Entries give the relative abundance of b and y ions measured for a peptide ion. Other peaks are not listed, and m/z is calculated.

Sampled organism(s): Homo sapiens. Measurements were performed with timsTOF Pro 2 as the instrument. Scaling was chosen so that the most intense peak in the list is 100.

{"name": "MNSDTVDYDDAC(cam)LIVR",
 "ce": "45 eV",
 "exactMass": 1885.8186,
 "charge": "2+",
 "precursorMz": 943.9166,
 "peak_list": {"333.12": [25, "b3"],"387.27": [48, "y3"],"448.15": [100, "b4"],"500.36": [36, "y4"],"549.20": [18, "b5"],"648.27": [21, "b6"],"660.39": [65, "y5"],"731.42": [23, "y6"],"763.29": [15, "b7"],"846.45": [28, "y7"],"926.36": [42, "b8"],"961.48": [48, "y8"],"1124.54": [69, "y9"],"1239.57": [37, "y10"],"1338.64": [25, "y11"],"1613.65": [9, "b14"],"1641.74": [26, "y14"]}}

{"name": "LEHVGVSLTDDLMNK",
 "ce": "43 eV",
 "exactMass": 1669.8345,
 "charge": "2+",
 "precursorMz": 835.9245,
 "peak_list": {"380.19": [94, "b3"],"392.20": [55, "y3"],"479.26": [89, "b4"],"505.28": [34, "y4"],"536.28": [78, "b5"],"620.31": [46, "y5"],"635.35": [38, "b6"],"722.38": [53, "b7"],"735.33": [41, "y6"],"835.47": [83, "b8"],"836.38": [100, "y7"],"949.47": [56, "y8"],"1036.50": [31, "y9"],"1166.57": [51, "b11"],"1192.59": [37, "y11"]}}

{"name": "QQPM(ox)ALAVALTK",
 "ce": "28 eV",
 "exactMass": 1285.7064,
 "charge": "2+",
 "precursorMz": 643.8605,
 "peak_list": {"248.16": [63, "y2"],"361.24": [100, "y3"],"432.28": [72, "y4"],"501.21": [40, "b4"],"531.35": [63, "y5"],"756.37": [41, "b7"],"855.44": [37, "b8"],"926.48": [34, "b9"],"1039.56": [36, "b10"],"1140.61": [21, "b11"]}}

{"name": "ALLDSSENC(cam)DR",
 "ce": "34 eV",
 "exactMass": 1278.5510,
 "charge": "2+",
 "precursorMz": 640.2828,
 "peak_list": {"290.15": [77, "y2"],"413.24": [67, "b4"],"564.22": [58, "y4"],"587.30": [81, "b6"],"693.26": [50, "y5"],"780.29": [51, "y6"],"867.33": [100, "y7"],"982.35": [100, "y8"],"1095.44": [68, "y9"]}}